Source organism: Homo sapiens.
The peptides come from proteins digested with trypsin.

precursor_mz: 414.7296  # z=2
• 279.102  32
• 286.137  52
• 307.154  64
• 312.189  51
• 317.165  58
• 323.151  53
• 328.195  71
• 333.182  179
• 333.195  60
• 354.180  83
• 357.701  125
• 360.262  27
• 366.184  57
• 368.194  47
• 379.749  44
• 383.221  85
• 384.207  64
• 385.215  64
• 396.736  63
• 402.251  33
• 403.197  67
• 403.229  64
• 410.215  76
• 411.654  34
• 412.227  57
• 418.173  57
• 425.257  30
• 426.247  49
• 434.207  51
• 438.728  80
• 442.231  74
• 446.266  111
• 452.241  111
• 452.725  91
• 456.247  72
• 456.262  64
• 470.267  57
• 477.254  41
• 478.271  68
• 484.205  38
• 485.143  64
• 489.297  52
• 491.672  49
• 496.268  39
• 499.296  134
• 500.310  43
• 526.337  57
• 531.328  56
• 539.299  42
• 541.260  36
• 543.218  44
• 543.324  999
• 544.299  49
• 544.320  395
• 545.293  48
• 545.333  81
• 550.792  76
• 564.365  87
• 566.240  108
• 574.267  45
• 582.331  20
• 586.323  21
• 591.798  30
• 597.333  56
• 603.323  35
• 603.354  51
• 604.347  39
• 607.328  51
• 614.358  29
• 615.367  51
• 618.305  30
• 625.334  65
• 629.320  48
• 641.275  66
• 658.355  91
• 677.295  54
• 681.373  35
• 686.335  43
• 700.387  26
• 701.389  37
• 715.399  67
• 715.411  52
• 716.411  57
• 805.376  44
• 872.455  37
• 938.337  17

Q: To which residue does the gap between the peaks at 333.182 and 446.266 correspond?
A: The spacing comes out at 113.084. That corresponds to leucine or isoleucine (L/I), residue mass 113.084.

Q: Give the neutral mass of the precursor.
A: In daltons, 827.445, from (m/z − 1.00728) × 2.

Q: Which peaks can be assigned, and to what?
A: 333.182 [y3 +TGR] | 446.266 [y4 +I] | 543.324 [y5 +P] | 658.355 [y6 +D] | 286.137 [b2 +[Carbamidomethyl]-LD] | 496.268 [b4 +PI] | 597.333 [b5 +T] | 478.271 [b4-H2O] | 312.189 [PIT internal]

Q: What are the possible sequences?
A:
#1 [Carbamidomethyl]-LDPITGR	good

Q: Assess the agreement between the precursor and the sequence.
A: Compared with the calculated m/z (414.7323), the error amounts to -6.6 ppm.

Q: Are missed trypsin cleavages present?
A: There are none.

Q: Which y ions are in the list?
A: y3, y4, y5 and y6.